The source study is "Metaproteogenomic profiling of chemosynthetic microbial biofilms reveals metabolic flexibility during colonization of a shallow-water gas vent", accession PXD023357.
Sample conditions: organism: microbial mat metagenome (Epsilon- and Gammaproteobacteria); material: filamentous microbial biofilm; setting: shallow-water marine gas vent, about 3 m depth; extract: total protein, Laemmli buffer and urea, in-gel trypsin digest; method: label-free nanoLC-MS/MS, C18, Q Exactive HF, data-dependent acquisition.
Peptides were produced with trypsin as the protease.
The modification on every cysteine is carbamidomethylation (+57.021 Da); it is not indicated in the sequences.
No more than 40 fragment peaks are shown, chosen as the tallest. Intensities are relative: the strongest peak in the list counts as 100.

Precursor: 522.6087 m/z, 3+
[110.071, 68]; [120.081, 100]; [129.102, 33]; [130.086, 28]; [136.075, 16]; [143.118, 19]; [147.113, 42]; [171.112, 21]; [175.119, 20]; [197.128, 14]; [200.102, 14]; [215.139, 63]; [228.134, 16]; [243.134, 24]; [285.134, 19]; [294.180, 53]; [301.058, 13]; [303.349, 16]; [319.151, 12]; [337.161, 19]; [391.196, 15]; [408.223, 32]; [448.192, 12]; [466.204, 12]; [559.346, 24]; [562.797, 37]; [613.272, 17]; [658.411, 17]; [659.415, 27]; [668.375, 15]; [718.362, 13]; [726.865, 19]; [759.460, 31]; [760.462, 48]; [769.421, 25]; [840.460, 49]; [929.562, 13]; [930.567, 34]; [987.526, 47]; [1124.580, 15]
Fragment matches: {"147.113": "y1 +K", "294.180": "y2 +F", "408.223": "y3 +N", "668.375": "y5 +FL", "769.421": "y6 +T", "840.460": "y7 +A", "987.526": "y8 +F", "1124.580": "y9 +H", "562.797": "y9^2", "726.865": "y12^2 +EAQ", "243.134": "b2 +IE", "129.102": "y1-H2O", "130.086": "y1-NH3", "391.196": "y3-NH3", "215.139": "a2", "200.102": "int AQ", "228.134": "int LN", "285.134": "int HF", "337.161": "int AQH", "466.204": "int EAQH", "110.071": "H immonium", "120.081": "F immonium"}
What it could be: {"IEAQHFATFLNFK": "99%"}
Modified residues: none; Share of listed intensity explained: 67%; Backbone bonds with an ion: 10 of 12; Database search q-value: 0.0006; Precursor neutral mass: 1564.804 Da; Stretches of unproven order: A3-Q4, F9-L10